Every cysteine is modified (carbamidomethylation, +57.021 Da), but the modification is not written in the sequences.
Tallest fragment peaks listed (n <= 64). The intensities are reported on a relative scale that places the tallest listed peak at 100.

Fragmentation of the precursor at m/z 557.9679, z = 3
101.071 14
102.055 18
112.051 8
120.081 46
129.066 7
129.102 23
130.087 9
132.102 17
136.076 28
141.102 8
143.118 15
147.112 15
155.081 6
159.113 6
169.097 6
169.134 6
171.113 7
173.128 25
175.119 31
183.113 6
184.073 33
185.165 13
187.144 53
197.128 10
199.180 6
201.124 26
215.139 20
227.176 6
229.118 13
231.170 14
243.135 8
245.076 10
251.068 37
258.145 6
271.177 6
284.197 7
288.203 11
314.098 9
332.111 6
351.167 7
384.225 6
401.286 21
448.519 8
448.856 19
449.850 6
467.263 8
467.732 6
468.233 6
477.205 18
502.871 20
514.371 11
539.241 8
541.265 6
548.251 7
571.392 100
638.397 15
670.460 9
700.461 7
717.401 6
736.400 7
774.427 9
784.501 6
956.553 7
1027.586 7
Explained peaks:
175.119 → y1 +R
288.203 → y2 +L
401.286 → y3 +L
514.371 → y4 +I
571.392 → y5 +G
670.460 → y6 +V
784.501 → y7 +N
956.553 → y9 +GD
1027.586 → y10 +A
215.139 → b2 +TL
271.177 → y2-17
197.128 → b2-18
187.144 → a2
258.145 → internal-SVA
284.197 → internal-GIL
314.098 → internal-DES-18
332.111 → internal-DES
384.225 → internal-NVGI
102.055 → Imm-E
Top hit: TLDESVAGDNVGILLR, very strong, 99%
Formula: C71H122N20O26; Calculated mass: 1670.8839 Da; Error: -1.2 ppm; Share of listed intensity explained: 37%; From protein: Elongation factor Tu, chloroplastic (tufA, P56292); Location: 275-290; Protein's organism: Chlorella vulgaris; Measured neutral mass: 1670.882 Da; Order taken from the database: T1-L2, D3-V6, G8-D9

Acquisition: Organism(s): Chlorella vulgaris. Proteins were proteolysed with trypsin. The instrument was Q Exactive, and the fragmentation method was HCD.